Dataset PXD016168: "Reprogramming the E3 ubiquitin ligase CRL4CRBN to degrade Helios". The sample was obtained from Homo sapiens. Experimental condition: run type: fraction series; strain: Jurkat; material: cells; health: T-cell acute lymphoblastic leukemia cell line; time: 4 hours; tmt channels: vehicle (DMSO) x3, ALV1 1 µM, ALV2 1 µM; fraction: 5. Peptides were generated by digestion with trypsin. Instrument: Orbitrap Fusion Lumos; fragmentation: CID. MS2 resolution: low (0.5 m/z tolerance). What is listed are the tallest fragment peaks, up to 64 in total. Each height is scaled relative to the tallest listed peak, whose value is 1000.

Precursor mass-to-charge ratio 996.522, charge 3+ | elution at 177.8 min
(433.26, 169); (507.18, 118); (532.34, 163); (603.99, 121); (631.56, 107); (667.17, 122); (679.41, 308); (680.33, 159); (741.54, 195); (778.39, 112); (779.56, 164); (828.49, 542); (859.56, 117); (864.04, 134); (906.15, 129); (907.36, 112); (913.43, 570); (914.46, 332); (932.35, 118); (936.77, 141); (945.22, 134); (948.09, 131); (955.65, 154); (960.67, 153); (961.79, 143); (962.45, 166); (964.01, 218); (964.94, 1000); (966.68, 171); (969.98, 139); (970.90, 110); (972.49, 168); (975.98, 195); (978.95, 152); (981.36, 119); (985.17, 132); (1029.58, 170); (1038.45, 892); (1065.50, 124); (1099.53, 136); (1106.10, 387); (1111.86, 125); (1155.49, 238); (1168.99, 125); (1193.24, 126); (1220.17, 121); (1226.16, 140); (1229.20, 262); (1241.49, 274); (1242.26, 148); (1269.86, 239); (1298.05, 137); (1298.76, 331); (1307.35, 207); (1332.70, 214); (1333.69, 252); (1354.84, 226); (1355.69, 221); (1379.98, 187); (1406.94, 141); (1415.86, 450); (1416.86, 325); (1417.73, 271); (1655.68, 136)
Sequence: unknown
Precursor neutral mass: 2986.544 Da